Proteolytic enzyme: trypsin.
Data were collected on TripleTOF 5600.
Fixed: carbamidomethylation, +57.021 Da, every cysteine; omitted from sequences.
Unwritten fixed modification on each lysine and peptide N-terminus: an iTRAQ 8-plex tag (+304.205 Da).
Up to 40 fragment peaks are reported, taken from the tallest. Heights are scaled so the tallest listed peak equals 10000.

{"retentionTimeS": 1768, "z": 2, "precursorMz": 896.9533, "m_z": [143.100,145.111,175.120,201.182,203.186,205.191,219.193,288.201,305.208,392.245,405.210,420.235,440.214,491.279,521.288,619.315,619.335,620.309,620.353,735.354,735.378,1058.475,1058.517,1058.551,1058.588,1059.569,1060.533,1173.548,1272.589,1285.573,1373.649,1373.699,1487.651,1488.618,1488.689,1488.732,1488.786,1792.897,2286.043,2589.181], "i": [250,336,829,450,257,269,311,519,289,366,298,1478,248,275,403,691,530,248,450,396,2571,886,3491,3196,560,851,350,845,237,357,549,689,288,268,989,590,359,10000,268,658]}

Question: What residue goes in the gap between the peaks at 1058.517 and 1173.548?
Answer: The gap amounts to 115.031; the matching residue is aspartate (D) at residue mass 115.027.

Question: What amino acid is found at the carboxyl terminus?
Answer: R, arginine.

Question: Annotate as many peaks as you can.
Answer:
ion	m/z
y(1)	175.120
y(5)	619.315
y(9)	1058.517
y(10)	1173.548
y(12)	1373.649
b(1)	420.235
b(2)	521.288
b(3)	620.353
b(4)	735.378
b(7)	1059.569
a(1)	392.245
prec	1792.897
internal DPVQ	440.214
whole tag	305.208

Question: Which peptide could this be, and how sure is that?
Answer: DTVDPVQDEMLAR (0.98)

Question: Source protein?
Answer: DNA replication licensing factor MCM2 (MCM2, A0ABI7WTH1), residues 691 to 703.

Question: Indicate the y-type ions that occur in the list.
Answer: y1, y5, y9, y10 and y12.

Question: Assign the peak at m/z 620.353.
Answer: The identity of the m/z 620.353 peak is b(3): the first 3 residues (DTV), charge 1+.